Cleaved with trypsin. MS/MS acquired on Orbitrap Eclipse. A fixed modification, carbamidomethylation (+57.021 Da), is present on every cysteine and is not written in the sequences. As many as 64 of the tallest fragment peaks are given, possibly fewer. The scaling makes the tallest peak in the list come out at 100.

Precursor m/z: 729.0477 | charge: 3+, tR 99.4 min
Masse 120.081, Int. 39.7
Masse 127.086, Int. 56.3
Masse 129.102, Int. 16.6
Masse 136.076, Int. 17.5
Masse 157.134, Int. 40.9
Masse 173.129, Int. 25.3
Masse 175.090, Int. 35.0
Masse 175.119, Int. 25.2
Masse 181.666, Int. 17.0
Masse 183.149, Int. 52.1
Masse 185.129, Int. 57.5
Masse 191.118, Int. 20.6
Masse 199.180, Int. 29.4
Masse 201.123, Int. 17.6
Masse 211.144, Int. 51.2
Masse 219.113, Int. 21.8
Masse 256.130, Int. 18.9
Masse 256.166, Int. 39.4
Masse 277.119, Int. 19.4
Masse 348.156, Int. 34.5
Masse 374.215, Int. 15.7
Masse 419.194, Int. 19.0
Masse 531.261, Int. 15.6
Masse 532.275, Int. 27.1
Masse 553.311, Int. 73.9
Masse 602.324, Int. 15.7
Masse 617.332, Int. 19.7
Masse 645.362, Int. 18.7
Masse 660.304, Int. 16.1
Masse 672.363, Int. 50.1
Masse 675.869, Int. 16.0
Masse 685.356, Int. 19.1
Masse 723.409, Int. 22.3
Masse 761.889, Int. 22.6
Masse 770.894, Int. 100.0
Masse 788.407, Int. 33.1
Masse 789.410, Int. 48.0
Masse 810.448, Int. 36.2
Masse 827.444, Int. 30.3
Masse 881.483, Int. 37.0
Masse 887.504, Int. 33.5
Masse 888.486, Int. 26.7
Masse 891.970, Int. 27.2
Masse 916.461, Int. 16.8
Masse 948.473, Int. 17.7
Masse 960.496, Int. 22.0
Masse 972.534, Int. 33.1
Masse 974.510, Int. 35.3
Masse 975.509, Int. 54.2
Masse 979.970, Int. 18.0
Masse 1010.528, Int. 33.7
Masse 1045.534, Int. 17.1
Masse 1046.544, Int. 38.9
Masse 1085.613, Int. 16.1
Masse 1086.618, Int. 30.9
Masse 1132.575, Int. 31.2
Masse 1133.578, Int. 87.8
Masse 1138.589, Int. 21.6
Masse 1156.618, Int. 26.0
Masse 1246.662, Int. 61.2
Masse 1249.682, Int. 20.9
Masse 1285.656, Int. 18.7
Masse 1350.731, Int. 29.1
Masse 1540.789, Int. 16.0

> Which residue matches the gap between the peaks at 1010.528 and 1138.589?
The step is 128.061; glutamine (Q) has residue mass 128.059 and matches it.

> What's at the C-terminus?
Lysine [K].

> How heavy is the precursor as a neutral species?
Using (m/z − 1.00728) × 3, the mass is 2184.121 Da.

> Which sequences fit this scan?
LAAFEIPASFQEASGLPHTAK
Confidence: 0.99
Also possible: -

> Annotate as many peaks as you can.
553.311: y5
723.409: y7
810.448: y8
881.483: y9
1010.528: y10
1138.589: y11
1285.656: y12
1540.789: y15
770.894: y15^2
827.444: y16^2
185.129: b2
256.166: b3
532.275: b5
645.362: b6
129.102: y1-H2O
201.123: y2-NH3
761.889: y15-H2O^2
157.134: a2
256.130: internal PAS
348.156: internal AFE
419.194: internal AAFE
531.261: internal PASFQ
660.304: internal PASFQE
120.081: immonium F
Probably co-isolated: LPLSASVWDIAQR, 2+, precursor 728.40. Ions: y1 175.119, b2 211.144, y3 374.215, y5 602.324, y6 788.407, y8 974.510, y10 1132.575